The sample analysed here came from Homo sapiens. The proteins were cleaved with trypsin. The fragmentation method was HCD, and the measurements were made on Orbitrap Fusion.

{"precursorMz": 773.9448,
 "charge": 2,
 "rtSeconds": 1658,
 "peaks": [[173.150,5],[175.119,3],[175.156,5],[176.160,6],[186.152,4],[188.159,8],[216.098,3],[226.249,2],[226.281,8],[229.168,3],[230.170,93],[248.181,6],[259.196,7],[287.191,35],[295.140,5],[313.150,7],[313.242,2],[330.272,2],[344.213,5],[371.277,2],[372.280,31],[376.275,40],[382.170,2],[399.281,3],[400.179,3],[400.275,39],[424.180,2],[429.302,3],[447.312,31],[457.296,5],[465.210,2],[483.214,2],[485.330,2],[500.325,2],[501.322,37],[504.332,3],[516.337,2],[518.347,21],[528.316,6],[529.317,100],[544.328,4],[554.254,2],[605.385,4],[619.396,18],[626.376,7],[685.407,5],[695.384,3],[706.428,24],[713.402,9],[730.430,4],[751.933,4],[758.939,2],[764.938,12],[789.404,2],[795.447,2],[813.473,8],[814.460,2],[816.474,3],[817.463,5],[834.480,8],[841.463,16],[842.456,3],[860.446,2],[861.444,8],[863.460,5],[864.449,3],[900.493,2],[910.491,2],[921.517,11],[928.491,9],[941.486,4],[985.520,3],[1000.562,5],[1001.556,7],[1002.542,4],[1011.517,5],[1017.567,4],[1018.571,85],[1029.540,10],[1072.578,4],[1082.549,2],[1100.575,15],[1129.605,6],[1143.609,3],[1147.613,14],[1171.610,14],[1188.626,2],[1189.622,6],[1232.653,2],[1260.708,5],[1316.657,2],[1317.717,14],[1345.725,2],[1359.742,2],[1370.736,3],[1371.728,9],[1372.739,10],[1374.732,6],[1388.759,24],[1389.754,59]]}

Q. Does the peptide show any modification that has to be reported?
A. Yes; a TMT 6/10/11-plex tag on the N-terminus and a TMT 6/10/11-plex tag on K11.

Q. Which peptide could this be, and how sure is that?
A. (+229.16)-GLEPSQSTAAK(+229.16)
Assignment confidence: 0.99
Other possibilities: none close

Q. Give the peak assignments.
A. [(216.098, "int(SQ)"), (230.170, "cleaved tag"), (259.196, "a1"), (287.191, "b1"), (295.140, "int(PSQ-H2O)"), (313.150, "int(PSQ)"), (372.280, "a2"), (376.275, "y1"), (400.179, "int(PSQS)"), (400.275, "b2"), (429.302, "y2-H2O"), (447.312, "y2"), (501.322, "a3"), (518.347, "y3"), (529.317, "b3"), (619.396, "y4"), (685.407, "a5"), (695.384, "b5-H2O"), (706.428, "y5"), (713.402, "b5"), (764.938, "parent-H2O++"), (816.474, "y6-H2O"), (817.463, "y6-NH3"), (834.480, "y6"), (841.463, "b6"), (900.493, "a7"), (921.517, "y7"), (928.491, "b7"), (1000.562, "y8-H2O"), (1018.571, "y8"), (1029.540, "b8"), (1072.578, "a9"), (1100.575, "b9"), (1129.605, "y9-H2O"), (1147.613, "y9"), (1171.610, "b10")]

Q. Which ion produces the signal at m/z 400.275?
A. The m/z 400.275 peak is b2, meaning the first 2 residues (GL), charge 1+.